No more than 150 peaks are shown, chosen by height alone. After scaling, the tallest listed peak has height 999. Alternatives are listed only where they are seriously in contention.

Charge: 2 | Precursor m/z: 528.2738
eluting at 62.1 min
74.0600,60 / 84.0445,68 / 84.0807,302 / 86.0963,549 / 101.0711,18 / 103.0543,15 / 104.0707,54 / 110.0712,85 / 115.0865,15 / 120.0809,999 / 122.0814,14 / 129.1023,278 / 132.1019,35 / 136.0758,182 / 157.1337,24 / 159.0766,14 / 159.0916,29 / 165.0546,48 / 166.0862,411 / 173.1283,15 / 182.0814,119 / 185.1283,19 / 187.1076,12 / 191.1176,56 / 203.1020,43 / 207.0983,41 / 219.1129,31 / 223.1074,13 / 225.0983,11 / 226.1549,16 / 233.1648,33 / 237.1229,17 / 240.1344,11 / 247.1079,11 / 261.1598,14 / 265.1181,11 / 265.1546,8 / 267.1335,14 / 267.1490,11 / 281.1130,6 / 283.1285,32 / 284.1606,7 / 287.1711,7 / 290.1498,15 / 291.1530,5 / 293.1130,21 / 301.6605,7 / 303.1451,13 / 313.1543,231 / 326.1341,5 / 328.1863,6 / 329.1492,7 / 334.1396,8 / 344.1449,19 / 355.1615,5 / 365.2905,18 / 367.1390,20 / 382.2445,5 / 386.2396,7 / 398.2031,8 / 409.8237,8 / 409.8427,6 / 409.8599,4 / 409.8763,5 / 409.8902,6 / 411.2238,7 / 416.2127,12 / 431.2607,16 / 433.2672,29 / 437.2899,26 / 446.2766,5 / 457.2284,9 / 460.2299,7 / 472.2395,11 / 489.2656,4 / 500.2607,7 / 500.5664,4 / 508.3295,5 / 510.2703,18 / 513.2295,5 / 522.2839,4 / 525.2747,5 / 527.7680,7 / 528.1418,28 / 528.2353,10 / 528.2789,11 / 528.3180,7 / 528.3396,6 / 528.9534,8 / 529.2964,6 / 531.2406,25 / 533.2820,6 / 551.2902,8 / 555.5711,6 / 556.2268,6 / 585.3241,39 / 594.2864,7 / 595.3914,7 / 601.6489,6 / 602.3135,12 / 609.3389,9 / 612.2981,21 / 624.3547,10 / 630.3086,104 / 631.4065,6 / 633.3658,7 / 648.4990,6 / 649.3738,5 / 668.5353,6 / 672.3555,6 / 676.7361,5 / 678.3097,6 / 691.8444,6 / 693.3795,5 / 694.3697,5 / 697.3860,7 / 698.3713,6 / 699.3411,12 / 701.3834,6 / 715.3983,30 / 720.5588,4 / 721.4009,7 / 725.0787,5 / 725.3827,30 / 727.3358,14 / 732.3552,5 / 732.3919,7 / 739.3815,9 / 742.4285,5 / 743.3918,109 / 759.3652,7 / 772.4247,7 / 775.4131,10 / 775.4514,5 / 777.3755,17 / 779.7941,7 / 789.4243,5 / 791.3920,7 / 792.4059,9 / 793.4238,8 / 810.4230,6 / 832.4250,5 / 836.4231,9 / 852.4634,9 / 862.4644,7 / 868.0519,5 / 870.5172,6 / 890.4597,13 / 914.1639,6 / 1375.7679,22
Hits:
1. ASKEDVIFF (very strong, 99%)
Mods: none
Backbone bonds with an ion: 7 of 8
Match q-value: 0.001
Species: Homo sapiens
Neutral mass: 1054.533 Da
Stretches of unproven order: A1-S2
Marked peaks:
* 120.0809 = immonium F
* 86.0963 = immonium L/I
* 166.0862 = y1
* 84.0807 = immonium K-NH3
* 313.1543 = y2
* 743.3918 = b7
* 630.3086 = b6
* 84.0445 = immonium E-H2O
* 233.1648 = int(IF-CO)
* 715.3983 = a7
* 725.3827 = b7-H2O
* 531.2406 = b5
* 612.2981 = b6-H2O
* 344.1449 = int(EDV)
* 159.0766 = b2
* 261.1598 = int(IF)
* 890.4597 = b8
* 602.3135 = a6
* 416.2127 = b4
* 472.2395 = int(KEDV)
* 457.2284 = int(EDVI)
* 398.2031 = b4-H2O
* 862.4644 = a8
* 287.1711 = b3
* 328.1863 = int(DVI)
* 513.2295 = b5-H2O
* 326.1341 = int(EDV-H2O)

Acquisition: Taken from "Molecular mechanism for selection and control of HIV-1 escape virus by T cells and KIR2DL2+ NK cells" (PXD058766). Species in the dataset: Homo sapiens and Human immunodeficiency virus 1. Sample details: strain: CD4.221-C*12:02; material: B lymphoblastoid cells; treatment: HIV-1 NL4-3 PolV472A infection; genotype: virus Pol V472A mutant; time: 3 days post infection; extract: HLA class I peptides (W6/32 immunoprecipitation); fraction: even fraction pool. These are peptides measured without any protease digest. The experiment used Q Exactive HF as its mass spectrometer.